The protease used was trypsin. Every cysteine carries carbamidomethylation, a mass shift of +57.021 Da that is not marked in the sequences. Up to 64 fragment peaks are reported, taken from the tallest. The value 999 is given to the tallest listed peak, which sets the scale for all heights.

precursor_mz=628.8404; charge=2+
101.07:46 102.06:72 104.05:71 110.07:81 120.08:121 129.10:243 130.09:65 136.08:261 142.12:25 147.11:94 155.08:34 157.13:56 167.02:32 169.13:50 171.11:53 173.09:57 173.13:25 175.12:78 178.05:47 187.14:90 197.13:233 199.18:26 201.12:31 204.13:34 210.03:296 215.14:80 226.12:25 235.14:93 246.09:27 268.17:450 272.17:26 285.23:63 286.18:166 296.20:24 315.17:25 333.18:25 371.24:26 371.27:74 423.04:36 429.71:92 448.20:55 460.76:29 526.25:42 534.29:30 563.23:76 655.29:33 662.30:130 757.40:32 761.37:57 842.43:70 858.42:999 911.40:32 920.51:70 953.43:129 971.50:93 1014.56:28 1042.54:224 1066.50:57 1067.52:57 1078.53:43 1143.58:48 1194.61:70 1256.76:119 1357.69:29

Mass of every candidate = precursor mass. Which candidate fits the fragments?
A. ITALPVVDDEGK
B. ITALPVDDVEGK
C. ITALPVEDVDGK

The answer is A.

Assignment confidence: 0.99
Peak identities: 102.06 E immonium, 129.10 y1-H2O, 130.09 y1-NH3, 147.11 y1, 155.08 internal-TA-H2O, 173.09 internal-TA, 187.14 a2, 197.13 b2-H2O, 204.13 y2, 215.14 b2, 268.17 b3-H2O, 286.18 b3, 296.20 internal-PVV, 315.17 y3-H2O, 333.18 y3, 429.71 y8^2+, 448.20 y4, 526.25 internal-PVVDD, 563.23 y5, 655.29 internal-PVVDDE, 662.30 y6, 761.37 y7, 858.42 y8, 971.50 y9, 1042.54 y10, 1143.58 y11